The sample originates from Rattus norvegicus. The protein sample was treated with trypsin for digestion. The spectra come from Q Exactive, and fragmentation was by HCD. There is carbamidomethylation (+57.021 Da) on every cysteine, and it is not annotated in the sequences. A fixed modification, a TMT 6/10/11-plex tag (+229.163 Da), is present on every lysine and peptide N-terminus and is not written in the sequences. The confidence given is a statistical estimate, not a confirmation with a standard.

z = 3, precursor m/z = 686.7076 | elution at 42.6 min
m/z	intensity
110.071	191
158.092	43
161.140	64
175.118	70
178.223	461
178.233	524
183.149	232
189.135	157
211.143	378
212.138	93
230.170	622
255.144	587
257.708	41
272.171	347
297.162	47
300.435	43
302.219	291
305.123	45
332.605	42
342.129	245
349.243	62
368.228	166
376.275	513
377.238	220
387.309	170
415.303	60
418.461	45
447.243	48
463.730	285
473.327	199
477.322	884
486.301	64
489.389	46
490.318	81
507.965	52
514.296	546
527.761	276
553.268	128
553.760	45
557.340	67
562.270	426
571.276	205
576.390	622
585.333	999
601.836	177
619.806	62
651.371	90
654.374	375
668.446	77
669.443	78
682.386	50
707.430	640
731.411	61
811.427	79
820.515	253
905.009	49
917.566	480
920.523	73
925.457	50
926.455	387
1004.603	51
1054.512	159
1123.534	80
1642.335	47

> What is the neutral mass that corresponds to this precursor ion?
In daltons, 2057.101, from (m/z − 1.00728) × 3.

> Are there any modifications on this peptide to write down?
Modifications to report: none.

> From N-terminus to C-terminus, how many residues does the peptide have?
14 residues.

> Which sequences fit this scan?
FHAPEDQSPLMVTK (confidence 99%)

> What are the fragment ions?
{"H immonium": 110.071, "internal-PL-CO": 183.149, "internal-PL": 211.143, "tag ion": 230.170, "internal-PED": 342.129, "a1": 349.243, "y1": 376.275, "b1": 377.238, "b6++": 463.730, "y2": 477.322, "a2": 486.301, "b2": 514.296, "b7++": 527.761, "a3": 557.340, "b8-H2O++": 562.270, "b8++": 571.276, "y3": 576.390, "b3": 585.333, "b9++": 619.806, "b4": 682.386, "y4": 707.430, "b5": 811.427, "y5": 820.515, "y6": 917.566, "b6": 926.455, "y7": 1004.603, "b7": 1054.512, "b8-H2O": 1123.534}

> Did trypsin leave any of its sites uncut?
The peptide contains none.